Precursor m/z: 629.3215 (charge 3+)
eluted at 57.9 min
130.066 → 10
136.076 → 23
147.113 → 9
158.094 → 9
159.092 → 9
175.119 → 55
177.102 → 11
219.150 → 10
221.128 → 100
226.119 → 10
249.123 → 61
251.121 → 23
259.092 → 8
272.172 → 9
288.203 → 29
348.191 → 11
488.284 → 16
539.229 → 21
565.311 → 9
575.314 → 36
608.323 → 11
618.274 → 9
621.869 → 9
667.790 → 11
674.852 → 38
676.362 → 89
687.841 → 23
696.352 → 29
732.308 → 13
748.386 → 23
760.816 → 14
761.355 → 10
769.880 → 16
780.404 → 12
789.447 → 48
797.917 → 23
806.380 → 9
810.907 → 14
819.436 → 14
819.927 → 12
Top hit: TFVFPQETEK(+43.01)SAFRR [very low, 30%]
Measured neutral mass: 1884.943 Da
Identified fragments:
158.094	y1-NH3
175.119	y1
221.128	a2
226.119	internal-PQ
249.123	b2
348.191	b3
687.841	y11-NH3(2+)
696.352	y11(2+)
769.880	y12(2+)
789.447	y6-H2O
810.907	y13-NH3(2+)

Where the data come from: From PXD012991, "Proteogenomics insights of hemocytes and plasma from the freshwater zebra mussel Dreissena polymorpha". Species: Dreissena polymorpha. Digestion enzyme: trypsin. Analysis was carried out on Q Exactive.